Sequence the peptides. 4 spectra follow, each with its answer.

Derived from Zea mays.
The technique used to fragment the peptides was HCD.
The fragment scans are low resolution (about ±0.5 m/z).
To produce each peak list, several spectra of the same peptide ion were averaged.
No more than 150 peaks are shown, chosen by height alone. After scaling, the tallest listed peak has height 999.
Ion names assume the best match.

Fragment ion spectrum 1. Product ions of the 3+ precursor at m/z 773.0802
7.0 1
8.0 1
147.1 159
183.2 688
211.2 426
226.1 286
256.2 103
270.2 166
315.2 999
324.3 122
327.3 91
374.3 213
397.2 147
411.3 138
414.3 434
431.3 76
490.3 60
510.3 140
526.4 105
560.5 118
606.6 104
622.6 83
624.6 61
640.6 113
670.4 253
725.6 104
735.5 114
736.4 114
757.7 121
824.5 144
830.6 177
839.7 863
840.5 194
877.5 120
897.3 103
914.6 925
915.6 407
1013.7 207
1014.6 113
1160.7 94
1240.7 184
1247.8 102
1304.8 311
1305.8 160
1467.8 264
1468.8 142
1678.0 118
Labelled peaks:
y1 +K: 147.1
y6: 670.4
y8 +PF: 914.6
y10 +M[+15.9949]V: 1160.7
y11 +S: 1247.8
y11(2+): 624.6
y13 +YG: 1467.8
y13(3+): 490.3
y15 +PI: 1678.0
y15(2+): 839.7
y20(3+): 735.5
b3 +NEA: 315.2
b4 +V: 414.3
b6 +LL: 640.6
b15(2+): 824.5
y13-H2O(2+): 725.6
y15-H2O(2+): 830.6
b2-H2O: 226.1
b4-NH3: 397.2
b5-NH3: 510.3
y9 or b9: 1013.7
y12 or b12: 1304.8
y8 13C: 915.6
y13 13C: 1468.8
Candidate sequences:
1) NEAVLLPIYGSM[+15.9949]VPFHVSTVK 99%
Formula: C107H169N25O30S
Order not shown by the fragments: E2-A3, P7-I8, Y9-G10, M12-V13, P14-F15, H16-V20

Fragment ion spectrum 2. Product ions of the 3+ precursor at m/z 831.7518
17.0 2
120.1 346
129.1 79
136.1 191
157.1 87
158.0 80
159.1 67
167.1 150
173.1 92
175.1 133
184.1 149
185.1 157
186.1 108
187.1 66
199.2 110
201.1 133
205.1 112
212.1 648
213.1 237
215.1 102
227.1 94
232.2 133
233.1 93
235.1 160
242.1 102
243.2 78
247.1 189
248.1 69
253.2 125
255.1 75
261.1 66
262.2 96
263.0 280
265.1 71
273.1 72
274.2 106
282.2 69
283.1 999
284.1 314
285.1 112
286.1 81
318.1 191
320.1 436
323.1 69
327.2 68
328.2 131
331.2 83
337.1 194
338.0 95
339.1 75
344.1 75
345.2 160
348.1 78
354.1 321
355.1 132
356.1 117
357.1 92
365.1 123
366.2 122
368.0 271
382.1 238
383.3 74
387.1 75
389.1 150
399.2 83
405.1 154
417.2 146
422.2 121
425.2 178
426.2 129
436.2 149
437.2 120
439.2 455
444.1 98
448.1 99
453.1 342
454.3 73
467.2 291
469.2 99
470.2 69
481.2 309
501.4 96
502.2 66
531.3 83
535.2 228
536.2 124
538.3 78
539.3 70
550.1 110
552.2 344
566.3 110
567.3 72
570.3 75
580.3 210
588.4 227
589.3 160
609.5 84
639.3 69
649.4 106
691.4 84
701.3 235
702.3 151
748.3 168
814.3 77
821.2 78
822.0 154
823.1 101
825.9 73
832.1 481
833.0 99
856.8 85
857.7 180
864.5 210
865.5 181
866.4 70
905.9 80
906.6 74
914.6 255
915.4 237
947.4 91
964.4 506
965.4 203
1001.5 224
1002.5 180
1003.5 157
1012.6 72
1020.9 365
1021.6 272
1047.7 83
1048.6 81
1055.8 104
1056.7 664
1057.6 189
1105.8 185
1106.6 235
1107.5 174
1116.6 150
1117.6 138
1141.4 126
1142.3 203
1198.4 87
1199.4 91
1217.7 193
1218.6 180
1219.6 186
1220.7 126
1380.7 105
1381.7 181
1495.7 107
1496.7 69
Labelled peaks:
y1 +R: 175.1
y2 +G: 232.2
y3 +L: 345.2
y3(2+): 173.1
y4 +V: 444.1
y5 +S: 531.3
y6 +G: 588.4
y7 +L: 701.3
y8 +Y: 864.5
y9 +H: 1001.5
y9(2+): 501.4
y10 +D: 1116.6
y11 +T: 1217.7
y11(2+): 609.5
y12 +Y: 1380.7
y13 +N[+0.9840]: 1495.7
y13(2+): 748.3
y14(2+) +F: 822.0
y15(2+) +A: 857.7
y17(2+) +VD: 964.4
y18(2+) +L: 1020.9
y19(2+) +A: 1056.7
y22(2+) +NAV: 1198.4
b2 +PN: 212.1
b3 +A: 283.1
b4 +V: 382.1
b5 +A: 453.1
b6 +L: 566.3
b12(2+): 639.3
y2-NH3: 215.1
y3-H2O: 327.2
y6-H2O: 570.3
y16-H2O(2+): 905.9
b3-H2O: 265.1
b4-NH3: 365.1
b5-NH3: 436.2
a3: 255.1
a4: 354.1
a5: 425.2
a6: 538.3
precursor-H2O(3+): 825.9
imm F: 120.1
imm Y: 136.1
b4 13C: 383.3
b5 13C: 454.3
y9 13C: 1002.5
y11 13C: 1218.6
y13 13C: 1496.7
Candidate sequences:
1) PNAVALVDAFN[+0.9840]YTDHYLGSVLGR 99%
Formula: C113H169N29O35
Order not shown by the fragments: V7-D8

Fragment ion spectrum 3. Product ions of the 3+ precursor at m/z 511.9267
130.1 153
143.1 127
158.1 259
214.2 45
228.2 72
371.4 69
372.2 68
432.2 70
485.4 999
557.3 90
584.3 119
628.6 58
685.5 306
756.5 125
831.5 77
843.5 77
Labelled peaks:
y5: 485.4
y7 +LS: 685.5
y8 +A: 756.5
y9 +S: 843.5
b3(2+) +NAV: 143.1
b4 +F: 432.2
y4-NH3: 371.4
b9-H2O: 831.5
a2 or y1-NH3: 158.1
Candidate sequences:
1) NAVFGDSSALSPGGVR 90%
Formula: C65H104N20O23
Order not shown by the fragments: N1-V3, G5-S7, L10-S11, P12-R16

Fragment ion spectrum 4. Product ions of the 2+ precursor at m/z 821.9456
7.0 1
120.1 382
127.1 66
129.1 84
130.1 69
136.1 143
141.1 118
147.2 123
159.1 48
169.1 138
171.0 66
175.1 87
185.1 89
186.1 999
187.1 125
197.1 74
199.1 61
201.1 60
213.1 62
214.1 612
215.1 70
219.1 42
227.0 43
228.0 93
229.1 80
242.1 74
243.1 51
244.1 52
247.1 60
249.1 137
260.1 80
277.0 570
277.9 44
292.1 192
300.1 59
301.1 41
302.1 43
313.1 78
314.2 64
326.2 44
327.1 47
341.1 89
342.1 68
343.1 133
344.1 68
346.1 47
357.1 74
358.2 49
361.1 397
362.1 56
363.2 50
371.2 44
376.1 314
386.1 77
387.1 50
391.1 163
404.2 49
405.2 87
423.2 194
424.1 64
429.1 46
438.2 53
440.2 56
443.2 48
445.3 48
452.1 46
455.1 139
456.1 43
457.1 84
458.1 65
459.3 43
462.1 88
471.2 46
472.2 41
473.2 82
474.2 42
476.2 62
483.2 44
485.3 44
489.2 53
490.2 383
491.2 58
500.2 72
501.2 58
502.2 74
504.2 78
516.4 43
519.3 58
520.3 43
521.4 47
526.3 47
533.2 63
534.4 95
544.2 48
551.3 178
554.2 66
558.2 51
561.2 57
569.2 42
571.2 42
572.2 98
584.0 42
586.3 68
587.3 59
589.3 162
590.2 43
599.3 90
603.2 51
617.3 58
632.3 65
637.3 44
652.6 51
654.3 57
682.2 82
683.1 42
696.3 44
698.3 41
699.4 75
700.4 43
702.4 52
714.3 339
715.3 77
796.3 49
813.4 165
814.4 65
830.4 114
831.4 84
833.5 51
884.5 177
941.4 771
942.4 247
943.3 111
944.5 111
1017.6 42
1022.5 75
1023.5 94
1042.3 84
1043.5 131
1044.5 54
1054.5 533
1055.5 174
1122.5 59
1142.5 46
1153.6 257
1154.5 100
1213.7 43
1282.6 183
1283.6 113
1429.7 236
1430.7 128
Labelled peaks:
y1 +K: 147.2
y2 +I: 260.1
y3 +Y: 423.2
y4 +Q: 551.3
y5 +Y: 714.3
y6 +V: 813.4
y7 +A: 884.5
y8 +G: 941.4
y9 +I: 1054.5
y10 +V: 1153.6
y11 +E: 1282.6
y12 +F: 1429.7
b2 +NV: 214.1
b3 +F: 361.1
b4 +E: 490.2
b5 +V: 589.3
b6 +I: 702.4
b8 +GA: 830.4
y1-H2O: 129.1
y2-H2O: 242.1
y3-H2O: 405.2
y4-H2O: 533.2
y5-H2O: 696.3
b2-NH3: 197.1
b3-H2O: 343.1
b4-NH3: 473.2
b5-H2O: 571.2
b5-NH3: 572.2
a2: 186.1
a4: 462.1
a5: 561.2
imm F: 120.1
imm Y: 136.1
b3 13C: 362.1
y3 13C: 424.1
b4 13C: 491.2
b5 13C: 590.2
y6 13C: 814.4
y8 13C: 942.4
y9 13C: 1055.5
y10 13C: 1154.5
y11 13C: 1283.6
y12 13C: 1430.7
Candidate sequences:
1) NVFEVIGAVYQYIK 99%
Formula: C79H119N17O21
Order not shown by the fragments: N1-V2